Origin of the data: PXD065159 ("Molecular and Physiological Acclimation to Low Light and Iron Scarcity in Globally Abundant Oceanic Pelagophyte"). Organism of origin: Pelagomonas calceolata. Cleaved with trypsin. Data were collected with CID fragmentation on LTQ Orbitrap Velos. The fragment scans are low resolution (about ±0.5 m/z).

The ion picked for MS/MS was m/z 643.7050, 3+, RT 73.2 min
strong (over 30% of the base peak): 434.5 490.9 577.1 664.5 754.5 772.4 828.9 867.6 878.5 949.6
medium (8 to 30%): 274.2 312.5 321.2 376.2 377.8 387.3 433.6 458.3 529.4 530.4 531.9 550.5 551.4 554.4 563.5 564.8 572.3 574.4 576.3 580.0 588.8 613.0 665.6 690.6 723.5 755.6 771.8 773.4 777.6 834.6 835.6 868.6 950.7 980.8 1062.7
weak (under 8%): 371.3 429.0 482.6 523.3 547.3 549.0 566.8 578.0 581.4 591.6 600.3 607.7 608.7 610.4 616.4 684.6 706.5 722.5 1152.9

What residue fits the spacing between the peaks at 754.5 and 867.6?
Observed difference: 113.1. Matching residue: leucine or isoleucine (L/I). Residue mass: 113.1.

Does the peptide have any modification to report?
Yes, record a TMT 6/10/11-plex tag on the N-terminus.

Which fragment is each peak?
274.2 y(2)
387.3 y(3)
434.5 b(6)^2+
490.9 b(7)^2+
531.9 y(9)^2+
550.5 y(4)
551.4 y(4) M+1
577.1 b(9)^2+
664.5 y(5)
665.6 y(5) M+1
684.6 y(12)-H2O^2+
690.6 b(11)^2+
754.5 b(5)
755.6 b(5) M+1
772.4 b(12)^2+
777.6 y(6)
828.9 b(13)^2+
834.6 y(7)
835.6 y(7) M+1
867.6 b(6)
868.6 b(6) M+1
949.6 y(8)
950.7 y(8) M+1
980.8 b(7)
1062.7 y(9)
1152.9 b(9)

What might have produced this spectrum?
[+229.1629]-EQGPLLLDGLNYLVR
Estimated probability: 99%

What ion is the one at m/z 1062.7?
At m/z 1062.7: y(9), corresponding to the last 9 residues (LDGLNYLVR), charge 1+.